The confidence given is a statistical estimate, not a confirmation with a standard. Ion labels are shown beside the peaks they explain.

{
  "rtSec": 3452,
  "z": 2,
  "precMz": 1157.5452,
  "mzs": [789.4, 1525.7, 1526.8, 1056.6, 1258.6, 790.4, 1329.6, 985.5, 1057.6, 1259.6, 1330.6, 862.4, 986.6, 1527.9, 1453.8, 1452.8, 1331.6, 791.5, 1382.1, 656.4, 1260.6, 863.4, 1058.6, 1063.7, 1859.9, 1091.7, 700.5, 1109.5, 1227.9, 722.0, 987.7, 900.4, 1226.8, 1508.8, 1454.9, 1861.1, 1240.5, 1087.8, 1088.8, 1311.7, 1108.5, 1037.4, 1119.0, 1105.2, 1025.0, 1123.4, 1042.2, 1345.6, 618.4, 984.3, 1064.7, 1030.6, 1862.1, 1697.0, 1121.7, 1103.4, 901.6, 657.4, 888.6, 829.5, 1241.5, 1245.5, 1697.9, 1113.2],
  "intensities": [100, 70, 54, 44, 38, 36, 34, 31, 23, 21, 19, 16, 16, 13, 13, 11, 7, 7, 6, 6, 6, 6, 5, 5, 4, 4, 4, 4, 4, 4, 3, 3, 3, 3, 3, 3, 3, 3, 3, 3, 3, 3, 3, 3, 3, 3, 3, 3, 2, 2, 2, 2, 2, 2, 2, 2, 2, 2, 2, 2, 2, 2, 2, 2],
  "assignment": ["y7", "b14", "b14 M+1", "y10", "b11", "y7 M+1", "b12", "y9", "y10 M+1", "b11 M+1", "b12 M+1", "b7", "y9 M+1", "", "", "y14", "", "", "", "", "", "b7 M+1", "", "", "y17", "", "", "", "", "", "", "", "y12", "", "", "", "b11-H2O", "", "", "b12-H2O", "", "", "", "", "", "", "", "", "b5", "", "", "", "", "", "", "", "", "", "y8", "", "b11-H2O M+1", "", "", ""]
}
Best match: EDPIYDEPEGLAPVPPQGLYD
Confidence: fairly confident, 90%
Chemical formula: C105H152N22O37
Monoisotopic mass: 2313.0689 Da
From protein: Docking protein 1 (DOK1, Q99704)
Position in protein: 358-378
Protein's organism: Homo sapiens
Observed mass: 2313.076 Da
Cleavage: one end was not made by the enzyme

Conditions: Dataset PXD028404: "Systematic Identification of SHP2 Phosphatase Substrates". This sample is of Homo sapiens origin. Experimental condition: strain: HEK293 SHP2 knockout; material: cells; genotype: SHP2 C459S/D425A substrate-trapping mutant; treatment: EGF. The protein sample was treated with trypsin for digestion. Note that the data were acquired on LTQ Orbitrap Velos with CID fragmentation. Fragments were measured at unit resolution, so match them within 0.5 m/z.